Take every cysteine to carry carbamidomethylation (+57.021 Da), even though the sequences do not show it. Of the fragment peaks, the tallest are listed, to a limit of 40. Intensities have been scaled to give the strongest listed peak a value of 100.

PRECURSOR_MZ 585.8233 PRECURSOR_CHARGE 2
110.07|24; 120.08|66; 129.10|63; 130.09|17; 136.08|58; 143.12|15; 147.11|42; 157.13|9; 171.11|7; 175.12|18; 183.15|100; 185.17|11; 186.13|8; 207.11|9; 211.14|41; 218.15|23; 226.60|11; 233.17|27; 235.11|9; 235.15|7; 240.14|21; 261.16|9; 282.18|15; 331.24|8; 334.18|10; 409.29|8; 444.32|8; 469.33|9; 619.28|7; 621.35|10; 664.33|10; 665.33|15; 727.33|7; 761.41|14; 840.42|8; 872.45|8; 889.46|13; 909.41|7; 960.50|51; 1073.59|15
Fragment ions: y(1) +K (147.11); y(2) +A (218.15); y(3) +L (331.24); y(4) +L (444.32); y(7) +SDD (761.41); y(8) +Q (889.46); y(9) +A (960.50); y(10) +L (1073.59); b(2) +PL (211.14); b(3) +A (282.18); b(7) (727.33); b(8) +L (840.42); y(1)-H2O (129.10); y(1)-NH3 (130.09); y(8)-NH3 (872.45); a(2) (183.15)
Interpretation: PLAQSDDLLAK (confidence 99%)
Mods: none
Monoisotopic mass: 1169.6292 Da
Precursor error: +2.4 ppm
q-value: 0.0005
Cleavage: one end was not made by the enzyme
Stretches of unproven order: S5-D7

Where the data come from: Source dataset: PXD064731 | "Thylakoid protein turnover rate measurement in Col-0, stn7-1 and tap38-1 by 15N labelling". This sample is of Arabidopsis thaliana origin. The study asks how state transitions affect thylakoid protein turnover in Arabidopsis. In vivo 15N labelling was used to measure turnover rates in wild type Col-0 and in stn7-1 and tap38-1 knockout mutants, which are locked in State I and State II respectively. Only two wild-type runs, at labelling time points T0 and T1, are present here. Sample conditions: strain: Col-0; genotype: wild type; treatment: 15N metabolic labelling. Digest: trypsin. The spectra come from Orbitrap Exploris 240, and fragmentation was by HCD.